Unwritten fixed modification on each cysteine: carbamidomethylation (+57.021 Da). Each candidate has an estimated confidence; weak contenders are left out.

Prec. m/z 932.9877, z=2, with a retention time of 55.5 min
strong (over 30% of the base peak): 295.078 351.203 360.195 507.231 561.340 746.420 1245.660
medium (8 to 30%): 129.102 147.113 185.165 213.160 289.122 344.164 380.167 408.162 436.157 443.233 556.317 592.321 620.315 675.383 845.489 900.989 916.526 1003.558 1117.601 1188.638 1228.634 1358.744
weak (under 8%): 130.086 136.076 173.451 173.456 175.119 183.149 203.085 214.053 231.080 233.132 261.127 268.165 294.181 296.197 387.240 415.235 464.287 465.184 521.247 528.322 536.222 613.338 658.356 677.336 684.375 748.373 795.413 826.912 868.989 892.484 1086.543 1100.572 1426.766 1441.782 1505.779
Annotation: [(147.113, "y1"), (294.181, "y2"), (351.203, "y3"), (464.287, "y4"), (561.340, "y5"), (675.383, "y6"), (746.420, "y7"), (845.489, "y8"), (916.526, "y9"), (1003.558, "y10"), (1117.601, "y11"), (1188.638, "y12"), (1245.660, "y13"), (1358.744, "y14"), (1505.779, "y15"), (826.912, "y16++"), (213.160, "b2"), (360.195, "b3"), (507.231, "b4"), (620.315, "b5"), (677.336, "b6"), (748.373, "b7"), (129.102, "y1-H2O"), (130.086, "y1-NH3"), (658.356, "y6-NH3"), (1100.572, "y11-NH3"), (1228.634, "y13-NH3"), (1441.782, "y15-CH4SO"), (296.197, "b3-CH4SO"), (443.233, "b4-CH4SO"), (556.317, "b5-CH4SO"), (613.338, "b6-CH4SO"), (684.375, "b7-CH4SO"), (185.165, "a2"), (592.321, "a5"), (900.989, "precursor-CH4SO++"), (233.132, "internal IM(+15.99)-CO"), (261.127, "internal IM(+15.99)"), (268.165, "internal PIG"), (295.078, "internal M(+15.99)M(+15.99)"), (408.162, "internal IM(+15.99)M(+15.99)"), (415.235, "internal PIGF"), (465.184, "internal M(+15.99)M(+15.99)IG"), (521.247, "internal IM(+15.99)M(+15.99)I")]
Proposed peptide: VIM(+15.99)M(+15.99)IGANSAVANPIGFK
Confidence: confident
Elemental formula: C82H137N21O24S2; Calculated monoisotopic mass: 1863.9587 Da; Share of listed intensity explained: 86%; Source protein: Formate dehydrogenase, catalytic subunit alpha FdhA (fdhA3, A0AA86AQU3); Residues: 216-233; Species: Sulfurospirillum multivorans

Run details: Species listed for the study: Sulfurospirillum multivorans and Sulfurospirillum cavolei NBRC 109482. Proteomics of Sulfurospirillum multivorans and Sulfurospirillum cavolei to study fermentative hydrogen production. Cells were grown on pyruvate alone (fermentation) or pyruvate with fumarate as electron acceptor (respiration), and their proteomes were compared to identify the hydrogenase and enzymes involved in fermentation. Proteins were proteolysed with trypsin. Instrument used: Orbitrap Fusion. Fragmentation used: HCD.